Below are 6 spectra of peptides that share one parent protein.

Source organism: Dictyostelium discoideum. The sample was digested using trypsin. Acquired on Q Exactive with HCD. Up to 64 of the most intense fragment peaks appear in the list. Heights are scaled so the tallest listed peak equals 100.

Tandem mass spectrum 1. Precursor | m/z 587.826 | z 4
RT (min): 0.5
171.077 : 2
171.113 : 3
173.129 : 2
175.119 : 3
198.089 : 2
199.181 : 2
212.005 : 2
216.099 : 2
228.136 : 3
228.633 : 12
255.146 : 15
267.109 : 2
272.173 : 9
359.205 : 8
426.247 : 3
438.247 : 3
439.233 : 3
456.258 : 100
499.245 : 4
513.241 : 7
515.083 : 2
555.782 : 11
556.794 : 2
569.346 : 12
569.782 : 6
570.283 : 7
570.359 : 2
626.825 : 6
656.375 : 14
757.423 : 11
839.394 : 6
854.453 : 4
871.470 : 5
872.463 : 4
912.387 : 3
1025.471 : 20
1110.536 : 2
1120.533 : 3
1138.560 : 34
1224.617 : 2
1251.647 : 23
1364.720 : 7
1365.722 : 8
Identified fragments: {"175.119": "y1 +R", "272.173": "y2 +P", "359.205": "y3 +S", "456.258": "y4 +P", "228.633": "y4^2+", "569.346": "y5 +I", "656.375": "y6 +S", "757.423": "y7 +T", "871.470": "y8 +N", "171.113": "b2 +IG", "839.394": "b8", "1025.471": "b9 +W", "513.241": "b9^2+", "1138.560": "b10 +I", "569.782": "b10^2+", "1251.647": "b11 +I", "1364.720": "b12 +L", "255.146": "y2-NH3", "438.247": "y4-H2O", "439.233": "y4-NH3", "198.089": "int NT-H2O", "216.099": "int NT", "228.136": "int LN", "570.283": "b10^2+ isotope", "1365.722": "b12 isotope"}
Sequence: IGSESLHDWIILLNTSIPSPR
Confidence: high

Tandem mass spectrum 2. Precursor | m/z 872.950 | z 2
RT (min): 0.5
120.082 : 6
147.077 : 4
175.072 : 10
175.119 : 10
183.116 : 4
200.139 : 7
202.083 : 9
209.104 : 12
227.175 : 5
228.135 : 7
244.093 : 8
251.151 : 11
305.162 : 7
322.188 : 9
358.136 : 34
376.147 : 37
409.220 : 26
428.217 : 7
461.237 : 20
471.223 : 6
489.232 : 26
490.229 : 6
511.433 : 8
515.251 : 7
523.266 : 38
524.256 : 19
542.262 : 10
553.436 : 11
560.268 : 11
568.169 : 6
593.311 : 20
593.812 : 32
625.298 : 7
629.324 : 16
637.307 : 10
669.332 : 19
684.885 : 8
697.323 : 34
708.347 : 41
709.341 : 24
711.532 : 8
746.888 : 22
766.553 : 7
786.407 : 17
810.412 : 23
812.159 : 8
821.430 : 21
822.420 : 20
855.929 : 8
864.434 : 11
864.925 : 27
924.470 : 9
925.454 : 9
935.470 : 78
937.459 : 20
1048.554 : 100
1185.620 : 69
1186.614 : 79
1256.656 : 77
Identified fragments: {"175.119": "y1 +R", "322.188": "y2 +F", "409.220": "y3 +S", "523.266": "y4 +N", "637.307": "y5 +N", "708.347": "y6 +A", "821.430": "y7 +L", "935.470": "y8 +N", "1048.554": "y9 +L", "1185.620": "y10 +H", "593.311": "y10^2+", "1256.656": "y11 +A", "175.072": "b2 +SS", "376.147": "b4 +SN", "489.232": "b5 +I", "560.268": "b6 +A", "697.323": "b7 +H", "810.412": "b8 +L", "305.162": "y2-NH3", "244.093": "b3-H2O", "358.136": "b4-H2O", "471.223": "b5-H2O", "542.262": "b6-H2O", "147.077": "a2", "461.237": "a5", "669.332": "a7", "864.434": "p-NH3^2+", "200.139": "int NI-CO", "202.083": "int SN", "209.104": "int AH", "228.135": "int NI", "251.151": "int HL", "120.082": "immonium F", "1186.614": "y10 isotope"}
Sequence: SSSNIAHLNLANNSFR
Confidence: high

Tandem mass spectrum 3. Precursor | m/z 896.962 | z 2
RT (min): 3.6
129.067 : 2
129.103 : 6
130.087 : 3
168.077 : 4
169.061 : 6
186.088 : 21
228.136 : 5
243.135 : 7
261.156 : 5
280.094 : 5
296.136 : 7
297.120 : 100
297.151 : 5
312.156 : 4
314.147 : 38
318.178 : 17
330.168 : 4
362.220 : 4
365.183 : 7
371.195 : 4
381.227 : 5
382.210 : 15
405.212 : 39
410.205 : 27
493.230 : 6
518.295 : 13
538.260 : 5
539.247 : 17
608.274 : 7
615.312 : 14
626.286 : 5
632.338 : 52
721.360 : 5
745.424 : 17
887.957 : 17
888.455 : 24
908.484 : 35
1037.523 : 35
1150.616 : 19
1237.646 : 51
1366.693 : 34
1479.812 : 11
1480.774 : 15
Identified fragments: {"261.156": "y2 +NK", "318.178": "y3 +G", "405.212": "y4 +S", "518.295": "y5 +L", "632.338": "y6 +N", "745.424": "y7 +I", "908.484": "y8 +Y", "1037.523": "y9 +E", "1150.616": "y10 +L", "1237.646": "y11 +S", "1366.693": "y12 +E", "186.088": "b2 +QG", "314.147": "b3 +Q", "129.103": "y1-H2O", "130.087": "y1-NH3", "615.312": "y6-NH3", "168.077": "b2-H2O", "169.061": "b2-NH3", "296.136": "b3-H2O", "297.120": "b3-NH3", "410.205": "b4-NH3", "538.260": "b5-H2O", "539.247": "b5-NH3", "626.286": "b6-NH3", "887.957": "p-H2O^2+", "888.455": "p-NH3^2+", "228.136": "int IN", "243.135": "int LE", "312.156": "int LES-H2O", "330.168": "int LES", "371.195": "int QLE", "493.230": "int SLEY"}
Sequence: QGQLESLEYINLSGNK
Confidence: high

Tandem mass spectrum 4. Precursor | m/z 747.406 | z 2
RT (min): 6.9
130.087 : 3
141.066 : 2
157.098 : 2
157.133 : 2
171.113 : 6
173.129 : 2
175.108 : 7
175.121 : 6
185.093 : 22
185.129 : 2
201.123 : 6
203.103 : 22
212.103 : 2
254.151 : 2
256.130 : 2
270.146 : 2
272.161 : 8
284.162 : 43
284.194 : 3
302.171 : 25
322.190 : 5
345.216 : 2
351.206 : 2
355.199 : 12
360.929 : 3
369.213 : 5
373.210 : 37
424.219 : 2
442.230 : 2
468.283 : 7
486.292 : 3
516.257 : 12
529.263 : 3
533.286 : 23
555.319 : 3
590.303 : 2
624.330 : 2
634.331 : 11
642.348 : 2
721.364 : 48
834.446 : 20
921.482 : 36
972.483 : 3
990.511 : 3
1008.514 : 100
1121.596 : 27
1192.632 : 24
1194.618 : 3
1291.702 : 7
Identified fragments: {"175.121": "y1 +R", "322.190": "y2 +F", "533.286": "y4 +PN", "634.331": "y5 +T", "721.364": "y6 +S", "834.446": "y7 +I", "921.482": "y8 +S", "1008.514": "y9 +S", "1121.596": "y10 +I", "1192.632": "y11 +A", "1291.702": "y12 +V", "203.103": "b2 +TT", "302.171": "b3 +V", "373.210": "b4 +A", "486.292": "b5 +I", "516.257": "y4-NH3", "990.511": "y9-H2O", "185.093": "b2-H2O", "284.162": "b3-H2O", "355.199": "b4-H2O", "468.283": "b5-H2O", "555.319": "b6-H2O", "642.348": "b7-H2O", "175.108": "a2", "345.216": "a4", "157.133": "int AI-CO", "171.113": "int VA", "173.129": "int TV-CO", "185.129": "int AI", "201.123": "int TV", "212.103": "int PN", "254.151": "int TVA-H2O", "272.161": "int TVA"}
Sequence: TTVAISSISTPNFR
Confidence: high

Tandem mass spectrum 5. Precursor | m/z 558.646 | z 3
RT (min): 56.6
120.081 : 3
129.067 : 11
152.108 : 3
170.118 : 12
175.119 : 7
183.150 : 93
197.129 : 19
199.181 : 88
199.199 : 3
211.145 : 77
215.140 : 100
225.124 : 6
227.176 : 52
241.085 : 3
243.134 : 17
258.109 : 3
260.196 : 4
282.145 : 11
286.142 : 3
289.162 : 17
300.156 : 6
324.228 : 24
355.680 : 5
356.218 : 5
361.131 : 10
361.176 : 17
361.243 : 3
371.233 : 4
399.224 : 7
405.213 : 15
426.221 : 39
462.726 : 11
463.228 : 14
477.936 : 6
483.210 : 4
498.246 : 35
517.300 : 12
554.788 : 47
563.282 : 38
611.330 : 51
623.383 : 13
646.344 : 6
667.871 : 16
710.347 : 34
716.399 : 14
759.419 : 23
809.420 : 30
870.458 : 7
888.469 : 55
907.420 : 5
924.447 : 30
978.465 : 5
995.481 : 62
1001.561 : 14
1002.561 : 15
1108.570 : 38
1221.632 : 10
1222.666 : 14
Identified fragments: {"175.119": "y1 +R", "289.162": "y2 +N", "426.221": "y3 +H", "563.282": "y4 +H", "282.145": "y4^2+", "710.347": "y5 +F", "355.680": "y5^2+", "809.420": "y6 +V", "405.213": "y6^2+", "924.447": "y7 +D", "462.726": "y7^2+", "995.481": "y8 +A", "498.246": "y8^2+", "1108.570": "y9 +L", "554.788": "y9^2+", "611.330": "y10^2+ +L", "667.871": "y11^2+ +L", "716.399": "y12^2+ +P", "477.936": "y12^3+", "243.134": "b2 +EI", "907.420": "y7-NH3", "978.465": "y8-NH3", "225.124": "b2-H2O", "215.140": "a2", "183.150": "int IP-CO", "211.145": "int IP", "286.142": "int ADV", "300.156": "int LAD", "324.228": "int IPL", "399.224": "int LADV", "120.081": "immonium F"}
Sequence: EIPLLLADVFHHNR
Confidence: high
Likely also present: ILELEEQLK [z=2] - b2 227.176, y2 260.196, b3 356.218, y4 517.300, y5 646.344, y7 888.469, y8 1001.561

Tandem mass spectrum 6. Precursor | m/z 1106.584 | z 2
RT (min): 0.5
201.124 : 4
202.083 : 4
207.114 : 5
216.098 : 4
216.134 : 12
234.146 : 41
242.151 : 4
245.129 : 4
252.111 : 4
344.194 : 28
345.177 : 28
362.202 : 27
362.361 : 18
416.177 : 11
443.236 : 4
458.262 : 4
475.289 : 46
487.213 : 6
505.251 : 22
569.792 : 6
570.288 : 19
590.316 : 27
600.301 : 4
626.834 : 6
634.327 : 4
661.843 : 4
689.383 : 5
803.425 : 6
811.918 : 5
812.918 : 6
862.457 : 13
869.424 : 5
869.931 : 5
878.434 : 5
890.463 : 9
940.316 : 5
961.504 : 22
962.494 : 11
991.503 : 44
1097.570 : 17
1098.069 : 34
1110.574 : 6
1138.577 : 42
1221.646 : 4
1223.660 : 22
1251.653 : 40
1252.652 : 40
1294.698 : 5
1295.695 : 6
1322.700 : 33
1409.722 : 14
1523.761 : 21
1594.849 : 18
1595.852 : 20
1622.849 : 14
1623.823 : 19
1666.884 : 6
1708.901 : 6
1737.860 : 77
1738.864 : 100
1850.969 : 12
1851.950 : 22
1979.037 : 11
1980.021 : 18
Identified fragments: {"234.146": "y2 +SK", "362.202": "y3 +Q", "475.289": "y4 +L", "590.316": "y5 +D", "689.383": "y6 +V", "803.425": "y7 +N", "890.463": "y8 +S", "961.504": "y9 +A", "1221.646": "y11 +FI", "505.251": "b4", "862.457": "b7 +PFL", "991.503": "b8 +E", "1138.577": "b9 +F", "569.792": "b9^2+", "1251.653": "b10 +I", "1322.700": "b11 +A", "661.843": "b11^2+", "1409.722": "b12 +S", "1523.761": "b13 +N", "1622.849": "b14 +V", "811.918": "b14^2+", "1737.860": "b15 +D", "869.424": "b15^2+", "1850.969": "b16 +L", "1979.037": "b17 +Q", "216.134": "y2-H2O", "344.194": "y3-H2O", "345.177": "y3-NH3", "458.262": "y4-NH3", "207.114": "a2", "1110.574": "a9", "1223.660": "a10", "1294.698": "a11", "1594.849": "a14", "1097.570": "p-H2O^2+", "1098.069": "p-NH3^2+", "202.083": "int SN", "216.098": "int QS", "242.151": "int LQ", "245.129": "int PF", "416.177": "int SNVD", "634.327": "int PFLEF", "869.931": "b15^2+ isotope", "1252.652": "b10 isotope", "1295.695": "a11 isotope", "1595.852": "a14 isotope", "1738.864": "b15 isotope"}
Sequence: SFNRPFLEFIASNVDLQSK
Confidence: high

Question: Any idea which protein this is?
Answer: Leucine-rich repeat-containing protein (DDB_G0293920, Q54B43).

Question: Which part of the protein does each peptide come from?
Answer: EIPLLLADVFHHNR (225-238), SFNRPFLEFIASNVDLQSK (293-311), IGSESLHDWIILLNTSIPSPR (343-363), QGQLESLEYINLSGNK (387-402), SSSNIAHLNLANNSFR (475-490), TTVAISSISTPNFR (684-697).

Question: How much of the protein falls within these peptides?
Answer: 100 of 861 residues covered (12%).